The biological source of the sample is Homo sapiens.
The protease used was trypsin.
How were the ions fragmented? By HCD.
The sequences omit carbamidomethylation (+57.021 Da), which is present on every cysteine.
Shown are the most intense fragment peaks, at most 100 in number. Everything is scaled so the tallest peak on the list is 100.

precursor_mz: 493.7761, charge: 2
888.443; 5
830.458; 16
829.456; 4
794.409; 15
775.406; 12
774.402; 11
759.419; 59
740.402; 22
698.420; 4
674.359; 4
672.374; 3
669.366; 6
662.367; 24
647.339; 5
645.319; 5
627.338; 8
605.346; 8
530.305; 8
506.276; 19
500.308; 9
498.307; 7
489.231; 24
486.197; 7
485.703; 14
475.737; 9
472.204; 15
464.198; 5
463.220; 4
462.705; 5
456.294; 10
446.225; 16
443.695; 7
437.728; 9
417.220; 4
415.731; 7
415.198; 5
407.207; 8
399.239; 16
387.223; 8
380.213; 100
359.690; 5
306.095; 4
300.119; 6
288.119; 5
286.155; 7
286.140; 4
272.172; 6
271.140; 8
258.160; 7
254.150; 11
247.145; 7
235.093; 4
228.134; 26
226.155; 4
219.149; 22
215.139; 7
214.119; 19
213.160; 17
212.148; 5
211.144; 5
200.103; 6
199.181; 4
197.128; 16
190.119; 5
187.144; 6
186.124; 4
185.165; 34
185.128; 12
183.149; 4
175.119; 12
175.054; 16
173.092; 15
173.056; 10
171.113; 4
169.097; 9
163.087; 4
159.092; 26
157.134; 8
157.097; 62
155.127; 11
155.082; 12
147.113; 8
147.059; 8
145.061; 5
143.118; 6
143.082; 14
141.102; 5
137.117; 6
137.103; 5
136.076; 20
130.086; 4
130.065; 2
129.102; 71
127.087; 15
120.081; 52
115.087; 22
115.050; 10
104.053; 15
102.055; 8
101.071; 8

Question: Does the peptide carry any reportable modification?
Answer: Modified: yes (carbamylation on the N-terminus).

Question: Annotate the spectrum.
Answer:
y1	175.12
y3	407.21
y4	506.28
y5	605.35
y6	662.37
y7	759.42
y7++	380.21
y8	830.46
y8++	415.73
b1	157.10
b2	228.13
a1	129.10
PGV internal	254.15
immonium M	104.05

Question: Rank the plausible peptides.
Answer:
* [+43.0058]-IAPGVVTMR (0.99)

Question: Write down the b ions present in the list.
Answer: b1 and b2.

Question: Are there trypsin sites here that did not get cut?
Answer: Zero.

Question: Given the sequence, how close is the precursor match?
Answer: The mass error is -0.2 ppm, as the calculated m/z is 493.7762.